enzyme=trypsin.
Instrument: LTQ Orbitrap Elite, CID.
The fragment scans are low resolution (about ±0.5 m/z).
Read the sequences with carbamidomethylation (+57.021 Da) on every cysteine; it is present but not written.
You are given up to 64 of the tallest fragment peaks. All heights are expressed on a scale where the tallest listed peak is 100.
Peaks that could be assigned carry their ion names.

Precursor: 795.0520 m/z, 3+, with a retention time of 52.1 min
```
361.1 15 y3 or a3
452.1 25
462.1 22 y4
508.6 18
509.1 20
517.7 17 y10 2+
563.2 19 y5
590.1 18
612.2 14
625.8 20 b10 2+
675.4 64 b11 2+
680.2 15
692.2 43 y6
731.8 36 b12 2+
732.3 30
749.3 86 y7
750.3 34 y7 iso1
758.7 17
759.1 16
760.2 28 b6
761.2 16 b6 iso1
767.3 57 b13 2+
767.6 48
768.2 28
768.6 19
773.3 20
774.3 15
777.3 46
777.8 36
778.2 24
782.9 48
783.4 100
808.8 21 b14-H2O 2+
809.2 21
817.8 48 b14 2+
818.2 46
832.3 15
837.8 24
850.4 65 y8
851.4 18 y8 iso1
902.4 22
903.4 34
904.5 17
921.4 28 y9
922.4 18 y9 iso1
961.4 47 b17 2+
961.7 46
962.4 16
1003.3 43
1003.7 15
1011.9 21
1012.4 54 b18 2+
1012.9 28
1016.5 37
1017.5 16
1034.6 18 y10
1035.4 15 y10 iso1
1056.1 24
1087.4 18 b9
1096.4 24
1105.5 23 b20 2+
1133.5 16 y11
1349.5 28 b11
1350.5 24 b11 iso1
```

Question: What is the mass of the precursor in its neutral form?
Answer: It comes to 2382.134 Da, via (m/z − 1.00728) × 3.

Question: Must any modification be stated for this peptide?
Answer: Yes. What should be reported: oxidation on M1.

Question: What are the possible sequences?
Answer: M(ox)LQQDKPDDYVLATGETTSVR (99%)

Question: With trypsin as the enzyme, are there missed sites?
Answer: No.